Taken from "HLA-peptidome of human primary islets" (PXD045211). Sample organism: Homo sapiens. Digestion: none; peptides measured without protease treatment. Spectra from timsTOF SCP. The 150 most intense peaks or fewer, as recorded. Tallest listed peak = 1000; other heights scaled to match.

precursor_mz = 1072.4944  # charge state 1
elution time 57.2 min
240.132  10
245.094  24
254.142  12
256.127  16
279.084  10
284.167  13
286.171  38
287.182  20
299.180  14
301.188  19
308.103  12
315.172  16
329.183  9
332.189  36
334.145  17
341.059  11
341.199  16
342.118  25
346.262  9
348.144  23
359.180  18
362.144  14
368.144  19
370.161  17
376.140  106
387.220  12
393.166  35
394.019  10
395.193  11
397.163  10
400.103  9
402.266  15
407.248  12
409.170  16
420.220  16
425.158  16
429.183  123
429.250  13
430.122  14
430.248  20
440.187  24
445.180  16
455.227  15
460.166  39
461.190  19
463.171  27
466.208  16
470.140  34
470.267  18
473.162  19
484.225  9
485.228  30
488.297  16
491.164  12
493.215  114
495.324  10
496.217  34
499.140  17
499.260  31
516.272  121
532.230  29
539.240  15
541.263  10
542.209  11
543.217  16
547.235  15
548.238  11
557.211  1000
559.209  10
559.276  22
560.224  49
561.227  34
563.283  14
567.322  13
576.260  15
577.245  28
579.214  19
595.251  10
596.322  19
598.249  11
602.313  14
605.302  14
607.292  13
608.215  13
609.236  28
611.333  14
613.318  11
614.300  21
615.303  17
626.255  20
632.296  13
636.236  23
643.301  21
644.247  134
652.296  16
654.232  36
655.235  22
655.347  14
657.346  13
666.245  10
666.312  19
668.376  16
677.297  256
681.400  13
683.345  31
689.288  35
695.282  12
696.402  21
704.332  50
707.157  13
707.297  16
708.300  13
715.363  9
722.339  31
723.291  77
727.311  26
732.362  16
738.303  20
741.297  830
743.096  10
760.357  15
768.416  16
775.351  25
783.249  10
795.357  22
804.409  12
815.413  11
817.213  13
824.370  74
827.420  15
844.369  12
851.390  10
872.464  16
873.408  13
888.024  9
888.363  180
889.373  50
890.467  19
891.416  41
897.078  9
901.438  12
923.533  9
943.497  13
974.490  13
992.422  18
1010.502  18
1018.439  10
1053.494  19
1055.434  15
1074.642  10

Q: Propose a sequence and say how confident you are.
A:
* AIFPSPM[Oxidation]MY (0.90)
* AIFPSPMM[Oxidation]Y (0.05)
These differ only in where the modification sits.

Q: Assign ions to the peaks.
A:
y3 +M[Oxidation]MY 460.166
y4 +P 557.211
y5 +S 644.247
y6 +P 741.297
y7 +F 888.363
b3 +AIF 332.189
b4 +P 429.250
b5 +S 516.272
b6 +P 613.318
b7 +M[Oxidation] 760.357
b8 +M 891.416
y4-CH4SO 493.215
y5-H2O 626.255
y6-CH4SO 677.297
y6-H2O 723.291
y7-CH4SO 824.370
b8-CH4SO 827.420
b8-H2O 873.408
precursor-NH3 1055.434
PM[Oxidation] internal 245.094
M[Oxidation]M internal 279.084
PM[Oxidation]M internal 376.140
PSPM[Oxidation] internal 429.183
SPM[Oxidation]M internal 463.171
PSPM[Oxidation]M internal 560.224
PSPM[Oxidation]M internal isotope 561.227
y7 isotope 889.373